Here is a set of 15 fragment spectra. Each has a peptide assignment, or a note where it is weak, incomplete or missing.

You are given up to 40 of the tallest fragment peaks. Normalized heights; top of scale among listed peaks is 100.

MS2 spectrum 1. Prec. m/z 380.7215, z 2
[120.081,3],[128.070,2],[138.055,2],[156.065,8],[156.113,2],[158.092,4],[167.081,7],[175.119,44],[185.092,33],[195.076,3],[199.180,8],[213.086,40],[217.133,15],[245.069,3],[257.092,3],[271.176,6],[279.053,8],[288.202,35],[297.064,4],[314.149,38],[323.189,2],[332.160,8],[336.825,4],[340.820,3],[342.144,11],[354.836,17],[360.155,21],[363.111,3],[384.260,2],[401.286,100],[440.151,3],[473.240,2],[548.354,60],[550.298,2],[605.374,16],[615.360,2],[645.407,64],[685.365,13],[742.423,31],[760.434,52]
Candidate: no reliable match

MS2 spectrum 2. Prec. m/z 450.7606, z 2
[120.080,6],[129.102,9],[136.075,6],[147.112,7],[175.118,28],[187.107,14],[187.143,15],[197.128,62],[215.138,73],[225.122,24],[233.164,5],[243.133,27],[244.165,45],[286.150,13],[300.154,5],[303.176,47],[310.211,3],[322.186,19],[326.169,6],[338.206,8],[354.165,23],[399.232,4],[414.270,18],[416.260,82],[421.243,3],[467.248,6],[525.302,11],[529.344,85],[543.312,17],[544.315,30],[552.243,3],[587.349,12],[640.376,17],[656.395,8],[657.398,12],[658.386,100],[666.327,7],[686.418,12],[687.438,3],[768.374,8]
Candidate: ELELLQR (probable, 95%)
Mass error: -1.1 ppm
Assignments: 175.118 y1 | 215.138 a2 | 225.122 b2-H2O | 243.133 b2 | 286.150 y2-NH3 | 303.176 y2 | 354.165 b3-H2O | 399.232 y3-NH3 | 416.260 y3 | 467.248 b4-H2O | 529.344 y4 | 640.376 y5-H2O | 658.386 y5

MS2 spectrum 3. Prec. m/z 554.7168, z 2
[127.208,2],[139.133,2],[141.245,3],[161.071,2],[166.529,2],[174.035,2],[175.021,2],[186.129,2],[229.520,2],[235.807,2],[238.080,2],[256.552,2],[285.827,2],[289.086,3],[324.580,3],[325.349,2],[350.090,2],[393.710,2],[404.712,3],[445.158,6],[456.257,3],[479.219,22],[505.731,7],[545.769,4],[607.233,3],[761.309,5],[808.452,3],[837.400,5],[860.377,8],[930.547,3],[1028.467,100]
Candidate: unassigned

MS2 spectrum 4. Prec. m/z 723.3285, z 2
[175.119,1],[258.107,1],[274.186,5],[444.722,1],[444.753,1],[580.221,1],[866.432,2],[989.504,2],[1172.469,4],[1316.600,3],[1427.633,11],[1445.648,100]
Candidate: none found

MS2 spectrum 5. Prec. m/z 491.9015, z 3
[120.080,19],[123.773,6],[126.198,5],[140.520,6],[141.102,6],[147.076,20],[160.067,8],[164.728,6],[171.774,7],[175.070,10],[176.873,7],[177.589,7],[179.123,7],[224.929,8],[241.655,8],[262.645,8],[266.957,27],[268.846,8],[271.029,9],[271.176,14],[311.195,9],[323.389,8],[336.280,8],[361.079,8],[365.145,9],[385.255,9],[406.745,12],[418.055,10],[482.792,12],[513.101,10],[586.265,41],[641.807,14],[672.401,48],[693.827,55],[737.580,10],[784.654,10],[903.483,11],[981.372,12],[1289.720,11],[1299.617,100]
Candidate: no confident match

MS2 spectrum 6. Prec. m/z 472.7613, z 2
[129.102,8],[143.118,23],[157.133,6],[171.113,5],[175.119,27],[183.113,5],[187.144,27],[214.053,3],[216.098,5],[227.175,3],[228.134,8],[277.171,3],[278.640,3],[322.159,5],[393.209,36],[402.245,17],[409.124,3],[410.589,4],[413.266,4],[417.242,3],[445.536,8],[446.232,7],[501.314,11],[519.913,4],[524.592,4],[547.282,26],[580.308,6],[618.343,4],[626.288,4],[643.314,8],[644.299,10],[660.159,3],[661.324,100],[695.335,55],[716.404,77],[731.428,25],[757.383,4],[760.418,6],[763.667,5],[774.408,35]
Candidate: GLINTEAAR (probable, 95%)
Mass error: -0.7 ppm
Assignments: 143.118 a2 | 171.113 b2 | 175.119 y1 | 216.098 int(NT) | 227.175 int(LI) | 228.134 int(IN) | 322.159 y6-H2O^2 | 446.232 y4 | 547.282 y5 | 643.314 y6-H2O | 644.299 y6-NH3 | 661.324 y6 | 757.383 y7-NH3 | 774.408 y7

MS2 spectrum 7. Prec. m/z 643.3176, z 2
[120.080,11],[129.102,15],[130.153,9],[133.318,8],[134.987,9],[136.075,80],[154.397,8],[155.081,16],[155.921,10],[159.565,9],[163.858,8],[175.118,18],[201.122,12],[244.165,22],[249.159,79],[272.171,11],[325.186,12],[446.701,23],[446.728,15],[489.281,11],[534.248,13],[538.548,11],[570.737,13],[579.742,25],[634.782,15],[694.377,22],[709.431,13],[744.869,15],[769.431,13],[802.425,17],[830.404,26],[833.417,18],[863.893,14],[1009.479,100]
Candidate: unidentified

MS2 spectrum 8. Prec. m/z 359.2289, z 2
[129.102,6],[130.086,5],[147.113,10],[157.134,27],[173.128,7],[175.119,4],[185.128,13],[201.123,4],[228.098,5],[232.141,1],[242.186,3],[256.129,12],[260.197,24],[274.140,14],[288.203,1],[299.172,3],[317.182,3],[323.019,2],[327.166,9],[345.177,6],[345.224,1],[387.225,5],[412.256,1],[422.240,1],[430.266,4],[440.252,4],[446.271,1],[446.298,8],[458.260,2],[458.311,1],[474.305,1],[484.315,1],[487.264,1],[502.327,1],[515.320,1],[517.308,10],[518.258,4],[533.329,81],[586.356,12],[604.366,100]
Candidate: LASSVLK (probable, 90%)
Mass error: +0.0 ppm
Protein's organism: Arabidopsis thaliana
Assignments: 129.102 y1-H2O | 130.086 y1-NH3 | 147.113 y1 | 157.134 a2 | 185.128 b2 | 242.186 y2-H2O | 256.129 int(SSV-H2O) | 260.197 y2 | 274.140 int(SSV) | 345.177 int(ASSV) | 387.225 int(SSVL) | 430.266 a5 | 440.252 b5-H2O | 446.298 y4 | 458.260 b5 | 515.320 y5-H2O | 533.329 y5 | 586.356 y6-H2O | 604.366 y6

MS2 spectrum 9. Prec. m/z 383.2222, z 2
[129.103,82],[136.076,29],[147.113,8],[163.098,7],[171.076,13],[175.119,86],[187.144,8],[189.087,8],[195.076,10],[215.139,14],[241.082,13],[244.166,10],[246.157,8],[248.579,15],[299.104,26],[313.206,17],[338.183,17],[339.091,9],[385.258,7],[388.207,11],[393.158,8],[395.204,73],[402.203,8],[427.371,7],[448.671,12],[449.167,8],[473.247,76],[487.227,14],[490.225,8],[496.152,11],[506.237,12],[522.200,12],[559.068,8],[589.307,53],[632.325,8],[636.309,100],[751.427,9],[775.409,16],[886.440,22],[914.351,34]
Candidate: no peptide assigned

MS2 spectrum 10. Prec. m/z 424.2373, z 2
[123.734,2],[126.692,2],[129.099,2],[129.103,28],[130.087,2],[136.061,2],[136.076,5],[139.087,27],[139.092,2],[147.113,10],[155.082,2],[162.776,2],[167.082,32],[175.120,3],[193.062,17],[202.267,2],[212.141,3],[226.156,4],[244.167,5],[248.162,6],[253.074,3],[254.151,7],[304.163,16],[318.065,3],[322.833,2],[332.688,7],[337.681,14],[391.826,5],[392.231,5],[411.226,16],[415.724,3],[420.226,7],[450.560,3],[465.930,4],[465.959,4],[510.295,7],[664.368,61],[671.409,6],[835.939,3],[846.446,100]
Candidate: none found

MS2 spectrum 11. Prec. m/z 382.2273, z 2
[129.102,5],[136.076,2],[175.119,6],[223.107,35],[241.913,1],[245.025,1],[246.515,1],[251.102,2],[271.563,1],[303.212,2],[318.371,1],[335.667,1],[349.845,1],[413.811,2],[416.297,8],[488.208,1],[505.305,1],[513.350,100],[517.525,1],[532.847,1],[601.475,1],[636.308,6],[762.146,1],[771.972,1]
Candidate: unknown

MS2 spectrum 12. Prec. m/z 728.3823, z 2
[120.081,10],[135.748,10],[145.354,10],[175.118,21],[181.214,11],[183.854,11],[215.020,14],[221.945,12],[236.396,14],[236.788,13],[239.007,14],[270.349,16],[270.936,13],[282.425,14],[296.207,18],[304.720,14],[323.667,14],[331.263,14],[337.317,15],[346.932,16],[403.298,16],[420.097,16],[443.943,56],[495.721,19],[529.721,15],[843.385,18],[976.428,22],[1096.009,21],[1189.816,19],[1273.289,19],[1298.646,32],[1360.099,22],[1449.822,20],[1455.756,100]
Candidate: no peptide assigned

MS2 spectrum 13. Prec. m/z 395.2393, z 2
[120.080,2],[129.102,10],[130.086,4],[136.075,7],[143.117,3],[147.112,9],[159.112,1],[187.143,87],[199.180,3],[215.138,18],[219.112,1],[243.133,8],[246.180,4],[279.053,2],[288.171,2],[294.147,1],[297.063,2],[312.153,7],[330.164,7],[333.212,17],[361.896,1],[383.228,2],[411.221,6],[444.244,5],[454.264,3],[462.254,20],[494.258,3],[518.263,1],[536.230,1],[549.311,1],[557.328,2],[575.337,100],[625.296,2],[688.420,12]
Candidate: TLIESVK (confident, 98%)
Mass error: -0.4 ppm
Assignments: 129.102 y1-H2O | 130.086 y1-NH3 | 147.112 y1 | 187.143 a2 | 215.138 b2 | 243.133 int(IE) | 246.180 y2 | 288.171 y5^2 | 312.153 int(IES-H2O) | 330.164 int(IES) | 333.212 y3 | 444.244 y4-H2O | 462.254 y4 | 557.328 y5-H2O | 575.337 y5 | 688.420 y6

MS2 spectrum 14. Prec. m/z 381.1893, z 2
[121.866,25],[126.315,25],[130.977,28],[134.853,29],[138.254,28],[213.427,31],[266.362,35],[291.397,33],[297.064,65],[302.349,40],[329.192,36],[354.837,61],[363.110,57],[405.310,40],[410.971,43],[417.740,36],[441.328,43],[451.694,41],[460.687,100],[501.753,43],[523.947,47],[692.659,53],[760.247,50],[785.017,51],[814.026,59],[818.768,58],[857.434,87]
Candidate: unassigned

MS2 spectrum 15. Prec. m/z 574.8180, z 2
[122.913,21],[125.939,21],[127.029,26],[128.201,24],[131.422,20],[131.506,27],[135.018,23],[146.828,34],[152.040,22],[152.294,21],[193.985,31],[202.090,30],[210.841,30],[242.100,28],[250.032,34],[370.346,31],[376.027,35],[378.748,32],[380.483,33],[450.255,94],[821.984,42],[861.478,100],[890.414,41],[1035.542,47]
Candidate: no peptide assigned

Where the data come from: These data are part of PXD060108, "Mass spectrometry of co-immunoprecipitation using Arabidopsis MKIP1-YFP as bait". The material is from Arabidopsis thaliana. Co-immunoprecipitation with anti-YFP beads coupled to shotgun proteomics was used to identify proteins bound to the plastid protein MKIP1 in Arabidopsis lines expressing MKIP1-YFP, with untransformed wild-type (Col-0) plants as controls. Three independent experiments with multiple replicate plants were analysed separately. Digestion: trypsin. Measurements were performed with Q Exactive as the instrument. Peaks come from MaxQuant's processed lists, in which most multiply charged fragments are given as 1+.